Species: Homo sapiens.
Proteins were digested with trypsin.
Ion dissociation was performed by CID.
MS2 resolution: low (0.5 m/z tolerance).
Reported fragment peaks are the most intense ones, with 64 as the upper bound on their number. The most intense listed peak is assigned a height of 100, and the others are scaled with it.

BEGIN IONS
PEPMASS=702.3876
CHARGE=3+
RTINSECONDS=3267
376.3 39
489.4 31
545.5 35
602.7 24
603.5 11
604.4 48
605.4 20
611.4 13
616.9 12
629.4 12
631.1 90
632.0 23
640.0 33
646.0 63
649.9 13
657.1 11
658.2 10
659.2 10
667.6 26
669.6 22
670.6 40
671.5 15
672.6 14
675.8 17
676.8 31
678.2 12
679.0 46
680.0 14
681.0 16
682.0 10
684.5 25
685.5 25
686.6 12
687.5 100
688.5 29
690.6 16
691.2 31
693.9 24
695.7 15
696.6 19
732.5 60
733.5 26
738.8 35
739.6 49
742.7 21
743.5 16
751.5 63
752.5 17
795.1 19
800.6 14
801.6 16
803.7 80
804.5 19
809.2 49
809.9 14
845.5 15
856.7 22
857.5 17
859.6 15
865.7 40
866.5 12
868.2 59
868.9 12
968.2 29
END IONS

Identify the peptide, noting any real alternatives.
VASLEESEGNK[TMT6plex]QDLK[TMT6plex] (prob. 99%)

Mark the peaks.
376.3 y1, 489.4 y2, 604.4 y3, 732.5 y4, 545.5 y5++, 631.1 y7++, 695.7 y8++, 738.8 y9++, 803.7 y10++, 868.2 y11++, 968.2 y13++, 646.0 y13+++, 629.4 b6, 845.5 b8, 687.5 b11++, 751.5 b12++, 809.2 b13++, 865.7 b14++, 696.6 prec-H2O+++, 605.4 y3 isotope, 733.5 y4 isotope